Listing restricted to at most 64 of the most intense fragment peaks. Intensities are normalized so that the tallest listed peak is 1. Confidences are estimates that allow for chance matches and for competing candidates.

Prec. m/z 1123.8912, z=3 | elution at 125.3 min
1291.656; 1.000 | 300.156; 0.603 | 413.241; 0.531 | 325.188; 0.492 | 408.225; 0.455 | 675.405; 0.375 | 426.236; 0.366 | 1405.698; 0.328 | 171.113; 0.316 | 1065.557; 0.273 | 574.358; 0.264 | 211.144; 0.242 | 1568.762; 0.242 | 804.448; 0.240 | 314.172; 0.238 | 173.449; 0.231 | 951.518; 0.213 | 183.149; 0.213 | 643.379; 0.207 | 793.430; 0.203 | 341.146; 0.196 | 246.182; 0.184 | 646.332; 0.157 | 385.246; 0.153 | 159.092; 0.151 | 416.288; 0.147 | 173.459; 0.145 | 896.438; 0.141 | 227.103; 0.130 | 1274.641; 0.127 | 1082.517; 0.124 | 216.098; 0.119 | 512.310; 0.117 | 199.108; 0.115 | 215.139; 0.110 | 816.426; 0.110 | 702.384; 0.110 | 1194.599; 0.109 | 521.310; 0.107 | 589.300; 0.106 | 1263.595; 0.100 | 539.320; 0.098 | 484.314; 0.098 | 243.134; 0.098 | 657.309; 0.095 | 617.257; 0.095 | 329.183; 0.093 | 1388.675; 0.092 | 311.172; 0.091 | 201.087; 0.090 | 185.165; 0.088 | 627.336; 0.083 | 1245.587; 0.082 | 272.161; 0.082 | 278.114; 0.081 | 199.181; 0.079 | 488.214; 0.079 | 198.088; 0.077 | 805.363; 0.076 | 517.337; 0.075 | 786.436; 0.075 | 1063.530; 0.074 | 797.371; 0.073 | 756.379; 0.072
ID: VAELVDEGTWYPLNTLYNPENFETGTGIVK
Assignment confidence: 99%
Modifications: none; Precursor error: +1.9 ppm; Matched intensity: 83%; From protein: Glutaconyl-CoA decarboxylase subunit alpha (gcdA, D5RC23)
Fragment assignments: 1291.656: y(12); 300.156: b(3); 413.241: b(4); 325.188: PLN internal; 675.405: y(7); 426.236: PLNT internal; 1405.698: y(13); 171.113: b(2); 1065.557: y(10); 574.358: y(6); 211.144: PL internal; 1568.762: y(14); 804.448: y(8); 314.172: AEL internal; 951.518: y(9); 183.149: PL-CO internal; 341.146: NPE internal; 246.182: y(2); 646.332: y(12)^2+; 385.246: a(4); 159.092: imm(W); 416.288: y(4); 896.438: b(9)-H2O; 227.103: PE internal; 1274.641: y(12)-NH3; 1082.517: b(10)-H2O; 216.098: NT internal; 512.310: b(5); 199.108: PE-CO internal; 215.139: TL internal; 702.384: PLNTLY internal; 1194.599: y(11); 1263.595: b(11); 539.320: PLNTL internal; 484.314: a(5); 243.134: EL internal; 617.257: PENFE internal; 329.183: LNT internal; 1388.675: y(13)-NH3; 311.172: LNT-H2O internal; 201.087: AE internal; 627.336: b(6); 1245.587: b(11)-H2O; 272.161: a(3); 278.114: YN internal; 488.214: PENF internal; 198.088: NT-H2O internal; 517.337: y(5); 786.436: y(8)-H2O; 756.379: b(7)

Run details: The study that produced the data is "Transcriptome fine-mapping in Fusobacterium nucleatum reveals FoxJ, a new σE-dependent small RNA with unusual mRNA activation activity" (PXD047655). organism=Fusobacterium nucleatum subsp. nucleatum ATCC 23726. Proteins were subjected to digestion with trypsin. These are HCD spectra acquired on Orbitrap Fusion.